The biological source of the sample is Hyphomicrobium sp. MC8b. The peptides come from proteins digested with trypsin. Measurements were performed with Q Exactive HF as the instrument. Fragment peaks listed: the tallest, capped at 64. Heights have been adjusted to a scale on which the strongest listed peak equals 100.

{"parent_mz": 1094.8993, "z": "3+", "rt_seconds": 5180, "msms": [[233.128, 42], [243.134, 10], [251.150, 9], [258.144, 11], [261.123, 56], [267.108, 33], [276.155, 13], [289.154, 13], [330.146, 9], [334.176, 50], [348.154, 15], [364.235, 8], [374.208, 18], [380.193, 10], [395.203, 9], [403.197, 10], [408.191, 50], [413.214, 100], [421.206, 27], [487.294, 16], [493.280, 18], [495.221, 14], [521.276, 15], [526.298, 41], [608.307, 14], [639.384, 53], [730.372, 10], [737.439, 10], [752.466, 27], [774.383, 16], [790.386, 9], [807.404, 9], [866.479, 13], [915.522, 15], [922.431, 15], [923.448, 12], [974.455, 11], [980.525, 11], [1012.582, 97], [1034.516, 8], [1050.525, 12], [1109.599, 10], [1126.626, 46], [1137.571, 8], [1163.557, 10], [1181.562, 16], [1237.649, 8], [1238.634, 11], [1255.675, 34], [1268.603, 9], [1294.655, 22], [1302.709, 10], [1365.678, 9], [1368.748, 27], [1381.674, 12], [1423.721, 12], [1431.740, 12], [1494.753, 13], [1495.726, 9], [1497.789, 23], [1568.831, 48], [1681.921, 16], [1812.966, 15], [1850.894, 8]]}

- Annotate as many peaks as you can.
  {"413.214": "y(3)", "1012.582": "y(8)", "261.123": "internal PY", "639.384": "y(5)", "408.191": "internal PYF", "334.176": "b(3)", "1568.831": "y(13)", "1126.626": "y(9)", "233.128": "internal PY-CO", "526.298": "y(4)", "1255.675": "y(10)", "267.108": "internal HE", "752.466": "y(6)", "421.206": "b(4)", "1368.748": "y(11)", "1497.789": "y(12)", "374.208": "internal PYI", "493.280": "internal LIHE", "487.294": "internal PYIL", "1681.921": "y(14)", "915.522": "y(7)", "1812.966": "y(15)", "348.154": "internal SPY", "521.276": "internal PYFI", "495.221": "internal SPYF", "276.155": "y(2)", "1431.740": "y(24)^2", "1238.634": "y(10)-NH3", "258.144": "y(2)-H2O", "737.439": "internal PYILIH", "380.193": "internal IHE", "1109.599": "y(9)-NH3", "243.134": "internal EL", "403.197": "b(4)-H2O", "251.150": "internal IH", "395.203": "y(3)-H2O", "330.146": "internal SPY-H2O", "364.235": "internal LIH", "1237.649": "y(10)-H2O"}

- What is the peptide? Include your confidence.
  #1 GYLSPYFITNADKMIAELENPYILIHEK - 99%

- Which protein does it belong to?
  Chaperonin GroEL (groEL, A0A1I7MYD5, Hyphomicrobium facile), residues 197 to 224.

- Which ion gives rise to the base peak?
  Peak at m/z 413.214, assigned y(3): the last 3 residues (HEK), charge 1+.

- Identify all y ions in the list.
  y2, y3, y4, y5, y6, y7, y8, y9, y10, y11, y12, y13, y14, y15 and y24.

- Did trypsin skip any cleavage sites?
  Uncut after K13; total 1.